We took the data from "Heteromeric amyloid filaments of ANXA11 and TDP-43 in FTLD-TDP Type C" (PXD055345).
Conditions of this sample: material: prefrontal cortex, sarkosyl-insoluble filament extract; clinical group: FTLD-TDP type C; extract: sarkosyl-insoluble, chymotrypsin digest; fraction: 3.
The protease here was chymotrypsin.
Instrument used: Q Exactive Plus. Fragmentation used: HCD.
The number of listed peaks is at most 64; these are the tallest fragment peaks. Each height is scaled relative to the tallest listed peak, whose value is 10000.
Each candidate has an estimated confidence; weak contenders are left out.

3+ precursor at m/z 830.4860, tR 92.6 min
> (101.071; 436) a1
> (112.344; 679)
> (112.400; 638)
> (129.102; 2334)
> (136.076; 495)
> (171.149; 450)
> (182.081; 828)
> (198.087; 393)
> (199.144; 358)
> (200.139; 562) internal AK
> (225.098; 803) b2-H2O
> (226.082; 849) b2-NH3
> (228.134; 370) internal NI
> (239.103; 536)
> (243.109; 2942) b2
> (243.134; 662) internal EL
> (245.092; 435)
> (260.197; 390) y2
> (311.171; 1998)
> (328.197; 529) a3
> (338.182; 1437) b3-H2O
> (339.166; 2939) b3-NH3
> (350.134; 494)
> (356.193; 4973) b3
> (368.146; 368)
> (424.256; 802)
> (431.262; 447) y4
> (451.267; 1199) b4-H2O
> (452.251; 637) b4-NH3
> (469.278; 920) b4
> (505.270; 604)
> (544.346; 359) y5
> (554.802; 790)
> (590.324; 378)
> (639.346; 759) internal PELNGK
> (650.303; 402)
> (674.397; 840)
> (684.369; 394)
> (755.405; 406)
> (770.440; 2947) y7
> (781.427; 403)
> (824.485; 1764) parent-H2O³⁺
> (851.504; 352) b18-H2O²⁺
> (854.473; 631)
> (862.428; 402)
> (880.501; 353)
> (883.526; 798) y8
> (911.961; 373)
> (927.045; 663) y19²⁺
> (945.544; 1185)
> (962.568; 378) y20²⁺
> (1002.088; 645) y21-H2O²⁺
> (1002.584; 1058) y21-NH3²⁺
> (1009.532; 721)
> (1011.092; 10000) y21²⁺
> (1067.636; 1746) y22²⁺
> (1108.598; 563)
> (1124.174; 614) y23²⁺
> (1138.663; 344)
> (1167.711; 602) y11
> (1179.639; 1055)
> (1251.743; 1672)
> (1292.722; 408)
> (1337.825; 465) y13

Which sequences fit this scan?
1) QNIIPASTGAAKAVGKVIPELNGKL, probability 99%

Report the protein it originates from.
Glyceraldehyde-3-phosphate dehydrogenase (GAPDH, P04406), residues 204 to 228.

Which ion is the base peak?
That peak, m/z 1011.092, is y21²⁺: the last 21 residues (PASTGAAKAVGKVIPELNGKL), charge 2+.

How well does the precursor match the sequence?
The expected m/z is 830.4865, making the error -0.6 ppm.

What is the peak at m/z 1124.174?
The peak at m/z 1124.174 belongs to y23²⁺, i.e. the last 23 residues (IIPASTGAAKAVGKVIPELNGKL), charge 2+.